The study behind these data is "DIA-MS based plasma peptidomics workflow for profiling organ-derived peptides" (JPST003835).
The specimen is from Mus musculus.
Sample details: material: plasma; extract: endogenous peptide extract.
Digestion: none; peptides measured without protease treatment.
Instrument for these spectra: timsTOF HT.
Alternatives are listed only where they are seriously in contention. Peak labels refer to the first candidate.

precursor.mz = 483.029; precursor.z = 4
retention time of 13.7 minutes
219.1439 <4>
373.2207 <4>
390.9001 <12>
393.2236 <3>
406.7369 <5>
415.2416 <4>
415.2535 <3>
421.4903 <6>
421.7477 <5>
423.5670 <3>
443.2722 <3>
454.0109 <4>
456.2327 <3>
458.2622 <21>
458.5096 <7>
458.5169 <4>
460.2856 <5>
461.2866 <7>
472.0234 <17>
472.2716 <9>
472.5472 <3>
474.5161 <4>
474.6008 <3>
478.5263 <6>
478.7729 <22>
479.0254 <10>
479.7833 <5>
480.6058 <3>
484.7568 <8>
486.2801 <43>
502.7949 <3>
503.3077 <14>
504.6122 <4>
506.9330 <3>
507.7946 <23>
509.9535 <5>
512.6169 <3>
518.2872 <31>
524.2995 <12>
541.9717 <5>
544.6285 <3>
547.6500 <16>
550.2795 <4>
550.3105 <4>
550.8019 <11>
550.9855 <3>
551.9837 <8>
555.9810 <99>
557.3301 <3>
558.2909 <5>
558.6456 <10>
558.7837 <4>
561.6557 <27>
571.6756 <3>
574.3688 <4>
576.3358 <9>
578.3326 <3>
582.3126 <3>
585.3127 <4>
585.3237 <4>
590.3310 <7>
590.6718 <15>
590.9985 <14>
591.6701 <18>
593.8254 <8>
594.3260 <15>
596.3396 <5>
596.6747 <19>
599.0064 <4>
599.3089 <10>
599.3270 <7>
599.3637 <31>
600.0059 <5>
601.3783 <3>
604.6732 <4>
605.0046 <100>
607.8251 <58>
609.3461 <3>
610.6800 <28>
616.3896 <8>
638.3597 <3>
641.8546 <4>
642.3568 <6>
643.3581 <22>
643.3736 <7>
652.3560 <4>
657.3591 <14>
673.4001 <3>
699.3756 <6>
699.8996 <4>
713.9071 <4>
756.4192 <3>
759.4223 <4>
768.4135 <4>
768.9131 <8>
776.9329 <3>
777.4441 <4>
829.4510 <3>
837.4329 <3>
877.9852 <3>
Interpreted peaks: 390.90: y_10^3+; 393.22: y_13^4+; 406.74: y_7-NH3^2+; 415.24: y_3-NH3; 415.25: y_7^2+; 456.23: RANN internal; 458.26: b_7^2+; 472.27: y_8^2+; 478.53: precursor-H2O^4+; 478.77: precursor-NH3^4+; 479.03: precursor-NH3^4+ isotope; 486.28: y_4-NH3; 503.31: y_4; 507.79: y_9^2+; 550.80: b_9^2+; 551.98: b_14^3+; 561.66: y_14^3+; 599.31: b_10-NH3^2+; 599.36: y_5-NH3; 607.83: b_10^2+; 610.68: y_15^3+; 616.39: y_5; 641.85: y_11-NH3^2+; 642.36: y_11-NH3^2+ isotope; 657.36: b_11^2+; 713.91: b_12^2+; 759.42: b_6; 776.93: y_13-NH3^2+; 877.99: b_15^2+
Putative IDs:
1) VFINRERANNVLARTR [firm, 99%]
Mods: none
Formula: C82H141N31O23
Calculated mass: 1928.0817 Da
Share of listed intensity explained: 38%
Bond coverage: 12 of 15
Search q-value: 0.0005